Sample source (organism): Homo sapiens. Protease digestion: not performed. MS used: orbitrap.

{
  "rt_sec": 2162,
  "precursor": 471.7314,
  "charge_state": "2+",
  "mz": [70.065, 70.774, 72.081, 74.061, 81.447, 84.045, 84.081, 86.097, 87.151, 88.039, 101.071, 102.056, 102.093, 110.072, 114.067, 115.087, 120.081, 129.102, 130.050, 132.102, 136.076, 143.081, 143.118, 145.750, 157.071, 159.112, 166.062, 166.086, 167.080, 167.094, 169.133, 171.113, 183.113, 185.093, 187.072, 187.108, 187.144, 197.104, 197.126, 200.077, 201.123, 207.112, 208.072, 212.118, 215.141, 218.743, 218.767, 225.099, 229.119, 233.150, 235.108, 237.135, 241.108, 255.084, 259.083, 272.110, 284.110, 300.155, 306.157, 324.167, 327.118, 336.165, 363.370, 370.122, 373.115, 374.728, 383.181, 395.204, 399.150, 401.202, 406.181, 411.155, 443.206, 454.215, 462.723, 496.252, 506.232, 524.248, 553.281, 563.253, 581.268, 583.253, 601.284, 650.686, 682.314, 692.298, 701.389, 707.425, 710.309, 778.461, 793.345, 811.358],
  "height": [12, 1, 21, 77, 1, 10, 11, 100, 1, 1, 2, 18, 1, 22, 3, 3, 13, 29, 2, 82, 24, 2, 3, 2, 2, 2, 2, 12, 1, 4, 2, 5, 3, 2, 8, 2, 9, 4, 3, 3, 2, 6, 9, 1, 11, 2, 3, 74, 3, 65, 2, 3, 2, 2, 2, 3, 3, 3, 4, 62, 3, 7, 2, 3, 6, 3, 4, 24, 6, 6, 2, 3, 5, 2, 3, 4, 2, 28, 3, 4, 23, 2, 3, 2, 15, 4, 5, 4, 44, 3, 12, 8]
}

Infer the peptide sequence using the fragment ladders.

The precursor at m/z 471.7314 with charge 2+ has a neutral mass of 941.448 Da.

For the b series, read from the N-terminus and start from a proton (1.007):
b2 225.099: +224.092 = a mass that would fit H + S
b3 324.167: +99.068 = V
b4 395.204: +71.037 = A
b5 524.248: +129.044 = E
b6 581.268: +57.020 = G
b7 710.309: +129.041 = E
b8 811.358: +101.049 = T
Last b ion to MH+ minus water: 113.09 = L/I

So far the sequence reads [224.092]VAEGETL, with masses in place of the unread parts. Read L as L or I.

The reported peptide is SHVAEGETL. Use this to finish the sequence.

224.092 = SH (calculated 224.091)
Its calculated mass is 941.445 Da, and the precursor gives 941.448.

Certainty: very high, 99%
Interpreted peaks: V immonium at 72.081, T immonium at 74.061, E-18 immonium at 84.045, L/I immonium at 86.097, E immonium at 102.056, H immonium at 110.072, y1 at 132.102, internal-VA-28 at 143.118, internal-VA at 171.113, internal-EG at 187.072, a2 at 197.104, y2-18 at 215.141, b2 at 225.099, y2 at 233.150, internal-HV at 237.135, internal-VAE at 300.155, b3-18 at 306.157, b3 at 324.167, b4 at 395.204, y4-18 at 401.202, b8^2 at 406.181, p-18^2 at 462.723, a5 at 496.252, b5-18 at 506.232, b5 at 524.248, b6-18 at 563.253, b6 at 581.268, y6-18 at 601.284, a7 at 682.314, b7-18 at 692.298, b7 at 710.309, b8-18 at 793.345, b8 at 811.358